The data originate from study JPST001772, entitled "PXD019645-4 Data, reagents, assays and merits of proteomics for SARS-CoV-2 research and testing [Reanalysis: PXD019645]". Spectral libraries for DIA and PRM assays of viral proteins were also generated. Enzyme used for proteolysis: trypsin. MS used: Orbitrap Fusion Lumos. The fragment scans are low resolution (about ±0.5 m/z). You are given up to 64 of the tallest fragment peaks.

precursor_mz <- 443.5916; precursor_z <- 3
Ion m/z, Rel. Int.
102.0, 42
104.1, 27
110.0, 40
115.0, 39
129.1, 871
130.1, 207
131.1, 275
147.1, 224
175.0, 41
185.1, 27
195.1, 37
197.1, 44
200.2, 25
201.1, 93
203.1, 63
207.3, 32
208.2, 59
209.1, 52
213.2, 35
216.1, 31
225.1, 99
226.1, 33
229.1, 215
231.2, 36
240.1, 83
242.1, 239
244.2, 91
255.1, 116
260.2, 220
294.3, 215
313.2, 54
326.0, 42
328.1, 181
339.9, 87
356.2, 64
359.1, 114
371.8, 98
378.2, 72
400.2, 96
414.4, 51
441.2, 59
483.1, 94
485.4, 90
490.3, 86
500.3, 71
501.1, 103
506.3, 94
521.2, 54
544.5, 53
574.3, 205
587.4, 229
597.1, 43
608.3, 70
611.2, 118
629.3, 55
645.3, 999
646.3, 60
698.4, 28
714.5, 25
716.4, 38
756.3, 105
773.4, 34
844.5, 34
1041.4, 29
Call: LKNEKEPMVLK
Chance of being right: 0.99
Theoretical neutral mass: 1327.7534 Da | Mass error: -0.3 ppm | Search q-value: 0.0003 | Measured neutral mass: 1327.753 Da | Residues whose order the peaks leave open: M8-V9
Fragment ions: y(1)-H2O (129.1) | y(5) (587.4) | y(1) (147.1) | y(2) (260.2) | y(5)^2 (294.3) | y(3) or y(6)^2 (359.1) | b(2)-NH3 (225.1) | b(6)^2 (371.8) | b(4) (485.4) | y(4) (490.3) | y(10)^2 (608.3) | b(3) (356.2) | y(9)^2 (544.5) | y(6) (716.4) | y(7) (844.5) | y(6)-H2O (698.4) | M immonium (104.1)